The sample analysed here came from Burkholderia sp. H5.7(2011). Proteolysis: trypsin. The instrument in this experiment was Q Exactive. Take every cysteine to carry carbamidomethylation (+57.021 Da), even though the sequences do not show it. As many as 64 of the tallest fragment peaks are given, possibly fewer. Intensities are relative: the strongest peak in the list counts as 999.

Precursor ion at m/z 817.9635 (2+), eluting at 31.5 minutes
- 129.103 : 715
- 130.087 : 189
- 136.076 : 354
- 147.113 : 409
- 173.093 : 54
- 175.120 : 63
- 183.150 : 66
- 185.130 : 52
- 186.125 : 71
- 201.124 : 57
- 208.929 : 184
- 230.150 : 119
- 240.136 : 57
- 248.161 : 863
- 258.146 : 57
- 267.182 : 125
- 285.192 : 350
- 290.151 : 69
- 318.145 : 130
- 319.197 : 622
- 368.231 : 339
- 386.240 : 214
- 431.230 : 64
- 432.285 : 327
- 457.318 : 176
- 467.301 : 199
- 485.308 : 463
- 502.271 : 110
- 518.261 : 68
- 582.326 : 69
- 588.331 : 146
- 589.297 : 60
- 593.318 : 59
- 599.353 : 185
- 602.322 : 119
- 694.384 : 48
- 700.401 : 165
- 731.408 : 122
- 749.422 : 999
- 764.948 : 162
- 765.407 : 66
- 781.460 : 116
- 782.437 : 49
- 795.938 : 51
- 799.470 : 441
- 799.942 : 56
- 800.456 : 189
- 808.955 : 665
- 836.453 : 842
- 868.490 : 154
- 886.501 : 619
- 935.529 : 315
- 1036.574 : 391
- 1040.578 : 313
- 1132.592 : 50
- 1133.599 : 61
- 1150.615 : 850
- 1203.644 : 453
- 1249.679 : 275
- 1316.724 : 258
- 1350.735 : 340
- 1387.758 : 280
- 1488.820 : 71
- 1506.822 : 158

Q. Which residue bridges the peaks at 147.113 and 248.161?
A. The step is 101.048; threonine (T) has residue mass 101.048 and matches it.

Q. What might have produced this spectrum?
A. KGVTVNTVSPGYLATK
ID confidence: secure, 99%

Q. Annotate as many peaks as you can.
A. 749.422 (y_7), 248.161 (y_2), 1150.615 (y_11), 836.453 (y_8), 129.103 (y_1-18), 808.955 (parent-18^2+), 319.197 (y_3), 886.501 (b_9), 485.308 (b_5), 1203.644 (b_12), 799.470 (b_8), 147.113 (y_1), 1036.574 (y_10), 136.076 (Y immonium), 285.192 (b_3), 1350.735 (y_13), 368.231 (b_4-18), 432.285 (y_4), 935.529 (y_9), 1040.578 (b_11), 1387.758 (b_14), 1249.679 (y_12), 1316.724 (b_13), 386.240 (b_4), 467.301 (b_5-18), 130.087 (y_1-17), 599.353 (b_6), 457.318 (a_5), 700.401 (b_7), 1506.822 (y_15), 868.490 (b_9-18), 318.145 (internal PGY), 267.182 (b_3-18), 731.408 (y_7-18), 602.322 (b_12^2+), 230.150 (y_2-18), 781.460 (b_8-18), 502.271 (internal PGYLA), 1488.820 (b_15), 186.125 (b_2), 582.326 (b_6-17), 431.230 (internal PGYL), 1133.599 (y_11-17), 593.318 (b_12-18^2+), 201.124 (internal VT), 258.146 (internal GVT), 240.136 (internal GVT-18), 173.093 (internal AT), 185.130 (internal LA), 1132.592 (y_11-18), 782.437 (b_8-17), 694.384 (b_14^2+)

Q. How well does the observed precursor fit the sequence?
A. theoretical_mz=817.9592; error=+5.2 ppm.